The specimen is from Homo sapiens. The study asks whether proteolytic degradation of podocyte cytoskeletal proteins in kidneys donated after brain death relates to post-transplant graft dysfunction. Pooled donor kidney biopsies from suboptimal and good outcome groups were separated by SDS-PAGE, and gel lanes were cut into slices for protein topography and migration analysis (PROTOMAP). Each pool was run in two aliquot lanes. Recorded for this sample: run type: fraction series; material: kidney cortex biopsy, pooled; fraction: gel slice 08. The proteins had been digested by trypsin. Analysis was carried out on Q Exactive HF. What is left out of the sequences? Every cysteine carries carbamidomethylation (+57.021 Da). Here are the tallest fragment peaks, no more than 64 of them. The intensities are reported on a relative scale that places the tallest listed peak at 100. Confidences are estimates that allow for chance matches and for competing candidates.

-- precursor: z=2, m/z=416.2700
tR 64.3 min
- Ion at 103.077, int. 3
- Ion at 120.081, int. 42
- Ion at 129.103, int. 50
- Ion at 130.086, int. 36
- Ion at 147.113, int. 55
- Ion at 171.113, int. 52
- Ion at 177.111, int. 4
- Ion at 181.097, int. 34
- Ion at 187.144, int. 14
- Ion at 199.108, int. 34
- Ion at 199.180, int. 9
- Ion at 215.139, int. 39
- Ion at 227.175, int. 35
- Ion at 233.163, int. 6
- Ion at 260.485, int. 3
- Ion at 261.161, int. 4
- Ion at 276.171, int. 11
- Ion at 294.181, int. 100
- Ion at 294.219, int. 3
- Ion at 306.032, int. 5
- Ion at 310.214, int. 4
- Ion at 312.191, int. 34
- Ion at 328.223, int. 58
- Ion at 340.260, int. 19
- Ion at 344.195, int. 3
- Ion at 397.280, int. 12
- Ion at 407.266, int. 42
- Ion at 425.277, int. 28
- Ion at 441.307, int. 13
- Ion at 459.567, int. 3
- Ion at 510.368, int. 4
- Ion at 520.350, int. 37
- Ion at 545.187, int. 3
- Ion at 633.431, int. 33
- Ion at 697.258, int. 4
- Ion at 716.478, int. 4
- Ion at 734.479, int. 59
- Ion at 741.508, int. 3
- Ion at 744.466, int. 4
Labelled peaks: 120.081 -> imm(F) | 129.103 -> y1-H2O | 130.086 -> y1-NH3 | 147.113 -> y1 | 171.113 -> a2 | 181.097 -> b2-H2O | 199.108 -> b2 | 199.180 -> int. LL-CO | 227.175 -> int. LL | 233.163 -> int. IF-CO | 261.161 -> int. IF | 276.171 -> y2-H2O | 294.181 -> y2 | 312.191 -> b3 | 340.260 -> int. LLI | 397.280 -> a4 | 407.266 -> y3 | 425.277 -> b4 | 520.350 -> y4 | 633.431 -> y5
Proposed peptide: [Delta:H(2)C(2)]-TALLIFK, highly likely, 90%
Modifications: an acetaldehyde adduct on the N-terminus
Bonds covered: 5 of 6
Protein: Two pore channel protein 1 (TPCN1, Q9ULQ1)
Taxon: Homo sapiens
Neutral mass: 830.525 Da
Residues whose order the peaks leave open: T1-A2